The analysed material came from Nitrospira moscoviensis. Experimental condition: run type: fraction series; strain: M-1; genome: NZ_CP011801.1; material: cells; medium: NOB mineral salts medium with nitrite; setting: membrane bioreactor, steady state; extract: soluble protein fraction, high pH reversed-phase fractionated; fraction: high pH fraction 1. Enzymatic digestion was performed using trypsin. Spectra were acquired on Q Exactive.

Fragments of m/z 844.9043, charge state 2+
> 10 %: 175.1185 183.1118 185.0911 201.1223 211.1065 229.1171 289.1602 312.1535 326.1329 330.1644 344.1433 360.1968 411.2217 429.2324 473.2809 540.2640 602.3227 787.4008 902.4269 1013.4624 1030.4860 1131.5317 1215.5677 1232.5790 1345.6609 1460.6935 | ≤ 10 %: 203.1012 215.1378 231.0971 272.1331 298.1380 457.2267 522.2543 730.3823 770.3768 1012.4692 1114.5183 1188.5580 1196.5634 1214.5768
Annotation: 175.12 y1; 289.16 y2; 360.20 y3; 473.28 y4; 602.32 y5; 730.38 y6; 787.40 y7; 902.43 y8; 1030.49 y9; 1131.53 y10; 1232.58 y11; 1345.66 y12; 1460.69 y13; 229.12 b2; 344.14 b3; 457.23 b4; 272.13 y2-NH3; 770.38 y7-NH3; 1012.47 y9-H2O; 1013.46 y9-NH3; 1214.58 y11-H2O; 211.11 b2-H2O; 326.13 b3-H2O; 540.26 b5-H2O; 201.12 a2; 429.23 a4; 185.09 int. TT-H2O; 203.10 int. TT; 215.14 int. IT; 312.15 int. DIT-H2O; 330.16 int. DIT
Best candidate: EVDITTQDGQELANR, 0.99
Modifications: none; Chemical formula: C68H113N21O29; Error: -4.3 ppm; Backbone bonds with an ion: 13 of 14; Protein: Putative Thioredoxin (NITMOv2_2266, A0A0K2GDI8); Protein's organism: Nitrospira moscoviensis; Order not shown by the fragments: E1-V2